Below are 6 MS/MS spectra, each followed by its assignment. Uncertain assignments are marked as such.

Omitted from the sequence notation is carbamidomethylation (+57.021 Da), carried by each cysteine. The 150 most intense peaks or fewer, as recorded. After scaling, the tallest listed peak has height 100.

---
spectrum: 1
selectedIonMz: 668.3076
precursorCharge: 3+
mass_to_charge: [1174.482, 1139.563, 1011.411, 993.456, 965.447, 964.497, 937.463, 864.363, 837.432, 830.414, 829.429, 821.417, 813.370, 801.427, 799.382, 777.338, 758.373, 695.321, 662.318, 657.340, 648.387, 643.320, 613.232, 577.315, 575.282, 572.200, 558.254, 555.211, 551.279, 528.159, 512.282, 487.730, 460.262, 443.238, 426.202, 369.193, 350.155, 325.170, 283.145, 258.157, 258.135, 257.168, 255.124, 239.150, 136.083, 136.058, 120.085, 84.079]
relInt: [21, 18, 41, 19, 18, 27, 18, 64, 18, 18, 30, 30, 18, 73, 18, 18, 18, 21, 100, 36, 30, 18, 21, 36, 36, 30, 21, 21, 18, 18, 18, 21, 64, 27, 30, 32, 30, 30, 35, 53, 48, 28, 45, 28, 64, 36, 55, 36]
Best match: DRKQETAYFSDSN[+0.9840]GQQK
Probability correct: 85%
Chemical formula: C83H127N25O33
Labelled peaks: y6 (662.32), a7 (801.43), y4 (460.26), y8 (864.36), y5 (575.28), b5 (657.34), b7 (829.43), b8-H2O^2 (487.73), y5-NH3 (558.25), y10 (1174.48), b6 (758.37), y7 (777.34), b9 (1139.56)

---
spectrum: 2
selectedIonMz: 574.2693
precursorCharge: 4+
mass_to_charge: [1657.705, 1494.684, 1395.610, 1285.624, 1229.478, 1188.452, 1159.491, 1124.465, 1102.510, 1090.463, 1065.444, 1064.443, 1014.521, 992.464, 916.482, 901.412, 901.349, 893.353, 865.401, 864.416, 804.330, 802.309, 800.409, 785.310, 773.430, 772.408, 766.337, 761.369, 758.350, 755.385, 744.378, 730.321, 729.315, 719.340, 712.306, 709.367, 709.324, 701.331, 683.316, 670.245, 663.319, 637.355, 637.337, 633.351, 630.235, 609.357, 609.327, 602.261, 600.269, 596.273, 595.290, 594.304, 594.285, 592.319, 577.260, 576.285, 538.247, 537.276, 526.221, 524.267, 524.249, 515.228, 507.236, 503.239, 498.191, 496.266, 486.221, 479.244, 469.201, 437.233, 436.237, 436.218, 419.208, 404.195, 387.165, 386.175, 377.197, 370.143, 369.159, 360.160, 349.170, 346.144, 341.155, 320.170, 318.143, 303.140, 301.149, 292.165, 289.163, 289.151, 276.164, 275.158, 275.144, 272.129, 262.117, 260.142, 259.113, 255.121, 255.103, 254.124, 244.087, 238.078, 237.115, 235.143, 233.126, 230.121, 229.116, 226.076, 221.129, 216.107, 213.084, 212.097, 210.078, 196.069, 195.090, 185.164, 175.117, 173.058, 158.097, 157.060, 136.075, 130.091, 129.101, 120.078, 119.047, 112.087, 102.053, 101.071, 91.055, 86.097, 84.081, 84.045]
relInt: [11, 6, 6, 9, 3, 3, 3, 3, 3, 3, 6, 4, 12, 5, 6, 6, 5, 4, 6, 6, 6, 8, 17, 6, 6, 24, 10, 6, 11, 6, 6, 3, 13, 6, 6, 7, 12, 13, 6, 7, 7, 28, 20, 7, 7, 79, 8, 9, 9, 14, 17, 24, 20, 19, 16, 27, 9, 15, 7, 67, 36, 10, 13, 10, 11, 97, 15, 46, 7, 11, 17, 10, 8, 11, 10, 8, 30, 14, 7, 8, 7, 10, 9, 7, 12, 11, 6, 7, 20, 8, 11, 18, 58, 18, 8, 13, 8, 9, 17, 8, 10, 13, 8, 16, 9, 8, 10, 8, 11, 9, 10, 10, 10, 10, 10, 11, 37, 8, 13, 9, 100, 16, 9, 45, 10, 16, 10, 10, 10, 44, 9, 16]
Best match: RYGFIYVDRDNEGN[+0.9840]GTFNR
Probability correct: 98%
Chemical formula: C100H144N30O33
Labelled peaks: Y immonium (136.08), a4 (496.27), b4 (524.27), F immonium (120.08), L/I immonium (86.10), y1 (175.12), b3 (377.20), y5-H2O (576.29), y5 (594.30), a6 (772.41), y2 (289.16), b5 (637.34), y2-NH3 (272.13), b6 (800.41), y3 (436.24), y5-NH3 (577.26), E-H2O immonium (84.05), R-NH3 immonium (112.09), y4 (537.28), y4-H2O^2 (260.14), b4-NH3 (507.24), b8 (1014.52), y6 (709.32), b2-NH3 (303.14), y14 (1657.71), y7 (766.34), E immonium (102.05), b10 (1285.62), b4-NH3^2 (254.12), b3-NH3 (360.16), y3-NH3 (419.21), int(RDN) (386.18), b2 (320.17), y12 (1395.61), y10 (1124.47)

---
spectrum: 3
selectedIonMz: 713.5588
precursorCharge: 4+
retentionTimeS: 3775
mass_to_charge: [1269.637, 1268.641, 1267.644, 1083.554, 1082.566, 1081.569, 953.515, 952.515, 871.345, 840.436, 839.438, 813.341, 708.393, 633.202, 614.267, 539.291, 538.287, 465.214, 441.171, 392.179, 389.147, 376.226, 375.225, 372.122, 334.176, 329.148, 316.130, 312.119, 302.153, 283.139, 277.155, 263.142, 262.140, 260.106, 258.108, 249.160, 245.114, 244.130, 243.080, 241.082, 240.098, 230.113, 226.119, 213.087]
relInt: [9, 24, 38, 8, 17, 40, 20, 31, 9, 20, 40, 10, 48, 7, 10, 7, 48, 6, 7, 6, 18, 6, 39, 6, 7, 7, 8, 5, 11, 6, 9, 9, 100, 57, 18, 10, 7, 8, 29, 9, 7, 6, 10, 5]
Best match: MQEASNGKDT[+79.9663]M[+15.9949]TGHWEIMGLYIDK
Probability correct: 30%
Other contenders: MQEASNGKDTM[+15.9949]T[+79.9663]GHWEIMGLYIDK (prob. 30%); MQEAS[+79.9663]NGKDTM[+15.9949]TGHWEIMGLYIDK (prob. 30%)
Labelled peaks under the best match: y2 (262.14), b2 (260.11), y6 (708.39), y4 (538.29), y9 (1081.57), y7 (839.44), y3 (375.23), y10 (1267.64), y8 (952.52), b2-NH3 (243.08), y10 isotope (1268.64), y8 isotope (953.52), y7 isotope (840.44), b3 (389.15), int(QE) (258.11), y9 isotope (1082.57), int(IMG) (302.15), int(LY-CO) (249.16), y10 2nd isotope (1269.64), y2 isotope (263.14), int(LY) (277.16), y2-H2O (244.13), int(WE) (316.13), int(QEA) (329.15), int(GLY) (334.18), y4 isotope (539.29), int(QE-H2O) (240.10), y2-NH3 (245.11), int(QE-CO) (230.11), int(MGLY) (465.21), b3-NH3 (372.12), int(YID) (392.18), y3 isotope (376.23)

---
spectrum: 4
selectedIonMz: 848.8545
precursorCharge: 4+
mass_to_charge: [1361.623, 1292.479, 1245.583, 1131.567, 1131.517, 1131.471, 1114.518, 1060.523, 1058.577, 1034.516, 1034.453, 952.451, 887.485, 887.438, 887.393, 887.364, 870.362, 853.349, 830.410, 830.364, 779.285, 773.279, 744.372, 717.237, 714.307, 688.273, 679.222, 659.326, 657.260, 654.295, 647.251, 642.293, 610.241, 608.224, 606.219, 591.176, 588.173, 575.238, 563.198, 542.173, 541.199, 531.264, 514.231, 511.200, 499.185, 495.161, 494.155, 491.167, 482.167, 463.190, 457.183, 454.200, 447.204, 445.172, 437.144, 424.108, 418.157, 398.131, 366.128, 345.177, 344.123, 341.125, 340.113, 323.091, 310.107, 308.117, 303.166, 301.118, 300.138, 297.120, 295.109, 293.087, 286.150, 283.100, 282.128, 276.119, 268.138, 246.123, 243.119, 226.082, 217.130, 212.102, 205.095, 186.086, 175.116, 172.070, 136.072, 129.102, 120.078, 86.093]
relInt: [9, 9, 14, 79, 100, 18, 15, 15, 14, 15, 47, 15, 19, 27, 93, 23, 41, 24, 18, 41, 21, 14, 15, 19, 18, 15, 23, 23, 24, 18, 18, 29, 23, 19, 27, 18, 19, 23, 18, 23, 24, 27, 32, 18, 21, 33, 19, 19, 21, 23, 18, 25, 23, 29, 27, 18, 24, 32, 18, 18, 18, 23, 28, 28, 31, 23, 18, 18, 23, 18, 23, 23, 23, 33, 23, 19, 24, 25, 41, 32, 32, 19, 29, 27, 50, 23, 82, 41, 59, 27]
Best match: SGSGGYNEGNSGGGQYFGGGQNDNPFGGNQNNQR
Probability correct: 60%
Labelled peaks: y10 (1131.52), y8 (887.39), F immonium (120.08), y1 (175.12), y15^2 (830.36), y4-NH3 (514.23), y5-NH3 (642.29), y4 (531.26), b7-NH3 (606.22), y5 (659.33), int(GGG) (172.07), y2-NH3 (286.15), parent^3 (1131.47), y10-NH3 (1114.52), y11 (1245.58), b15-NH3 (1292.48)

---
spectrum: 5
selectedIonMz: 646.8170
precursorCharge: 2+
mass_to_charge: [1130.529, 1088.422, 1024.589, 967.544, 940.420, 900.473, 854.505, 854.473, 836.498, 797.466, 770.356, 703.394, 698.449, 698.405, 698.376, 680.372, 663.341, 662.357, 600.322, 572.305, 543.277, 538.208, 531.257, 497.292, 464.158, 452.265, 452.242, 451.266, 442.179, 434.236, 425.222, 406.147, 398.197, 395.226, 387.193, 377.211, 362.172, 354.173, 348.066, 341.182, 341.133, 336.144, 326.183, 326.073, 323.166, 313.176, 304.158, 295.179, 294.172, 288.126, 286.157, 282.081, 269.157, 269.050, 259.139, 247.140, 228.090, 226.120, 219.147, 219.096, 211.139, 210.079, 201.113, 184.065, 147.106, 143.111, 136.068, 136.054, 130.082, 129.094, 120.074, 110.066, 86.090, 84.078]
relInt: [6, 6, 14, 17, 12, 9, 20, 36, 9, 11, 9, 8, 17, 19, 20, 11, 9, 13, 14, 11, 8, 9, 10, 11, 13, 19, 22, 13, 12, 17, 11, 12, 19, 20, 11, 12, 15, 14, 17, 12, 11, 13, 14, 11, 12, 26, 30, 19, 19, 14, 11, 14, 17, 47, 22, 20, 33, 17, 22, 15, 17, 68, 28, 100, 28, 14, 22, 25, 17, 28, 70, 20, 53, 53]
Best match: S[+79.9663]TGLGVFVGTFK
Probability correct: 80%
Other contenders: ST[+79.9663]GLGVFVGTFK (prob. 20%)
Labelled peaks under the best match: b2 (269.05), y8 (854.47), y4 (452.24), y6 (698.38), y3 (395.23), b5-H3PO4 (398.20), y9 (967.54), y4-H2O (434.24), y10 (1024.59), b4-H3PO4 (341.18), y3-H2O (377.21), b3 (326.07), y6-H2O (680.37), y7 (797.47)

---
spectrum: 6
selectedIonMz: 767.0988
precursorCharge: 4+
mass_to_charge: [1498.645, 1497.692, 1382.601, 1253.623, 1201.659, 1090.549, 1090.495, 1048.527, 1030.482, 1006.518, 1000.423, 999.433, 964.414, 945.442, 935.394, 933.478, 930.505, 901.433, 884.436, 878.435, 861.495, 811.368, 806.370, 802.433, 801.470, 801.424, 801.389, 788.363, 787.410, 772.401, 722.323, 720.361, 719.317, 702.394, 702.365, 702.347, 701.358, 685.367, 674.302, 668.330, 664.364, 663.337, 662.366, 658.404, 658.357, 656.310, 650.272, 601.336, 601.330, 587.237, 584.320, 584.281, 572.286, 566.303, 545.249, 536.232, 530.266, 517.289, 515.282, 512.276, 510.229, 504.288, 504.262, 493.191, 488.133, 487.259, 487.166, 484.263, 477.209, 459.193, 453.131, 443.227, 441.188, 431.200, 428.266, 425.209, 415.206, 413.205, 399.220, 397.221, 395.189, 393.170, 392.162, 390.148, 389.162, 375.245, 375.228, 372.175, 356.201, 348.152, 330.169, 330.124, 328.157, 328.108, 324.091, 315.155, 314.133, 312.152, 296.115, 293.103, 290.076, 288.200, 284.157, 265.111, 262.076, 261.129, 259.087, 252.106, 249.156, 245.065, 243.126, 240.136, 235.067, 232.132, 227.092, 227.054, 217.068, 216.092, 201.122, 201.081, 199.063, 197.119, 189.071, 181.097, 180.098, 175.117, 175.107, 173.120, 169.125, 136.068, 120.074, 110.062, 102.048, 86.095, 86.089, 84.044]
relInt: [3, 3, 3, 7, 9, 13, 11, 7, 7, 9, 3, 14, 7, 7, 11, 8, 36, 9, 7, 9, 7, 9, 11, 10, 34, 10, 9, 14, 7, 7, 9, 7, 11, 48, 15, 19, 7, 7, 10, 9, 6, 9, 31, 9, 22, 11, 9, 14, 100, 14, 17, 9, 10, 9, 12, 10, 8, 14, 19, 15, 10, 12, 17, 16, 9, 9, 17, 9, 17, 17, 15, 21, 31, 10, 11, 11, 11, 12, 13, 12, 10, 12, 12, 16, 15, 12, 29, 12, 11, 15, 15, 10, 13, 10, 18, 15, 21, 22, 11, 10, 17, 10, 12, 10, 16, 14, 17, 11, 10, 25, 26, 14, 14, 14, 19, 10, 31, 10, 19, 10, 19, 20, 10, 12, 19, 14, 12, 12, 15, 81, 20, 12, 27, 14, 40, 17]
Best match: IM[+15.9949]SLEESLEYLNEDEYCEVTPESIR selected as M+1
Probability correct: 75%
Other contenders: IM[+15.9949]SLEESLEYLN[+0.9840]EDEYCEVTPESIR (prob. 15%)
Labelled peaks under the best match: y5 (601.33), y8 (930.51), y3 (375.23), b4-H2O (443.23), E-H2O immonium (84.04), b3 (348.15), y6 (702.37), b2 (261.13), b7-H2O (788.36), L/I immonium (86.10), y1 (175.12), b3-CH4SO (284.16), b7 (806.37), b6 (719.32), y9 (1090.50), y2 (288.20), y7 (801.42), y7 isotope (802.43), b8-H2O (901.43), b9-H2O (1030.48), y16-NH3^2 (1000.42), y11 (1382.60)

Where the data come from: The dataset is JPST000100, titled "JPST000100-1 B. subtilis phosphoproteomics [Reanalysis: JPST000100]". Derived from Bacillus subtilis. Digest: trypsin. Measurements were performed with TripleTOF 5600 as the instrument.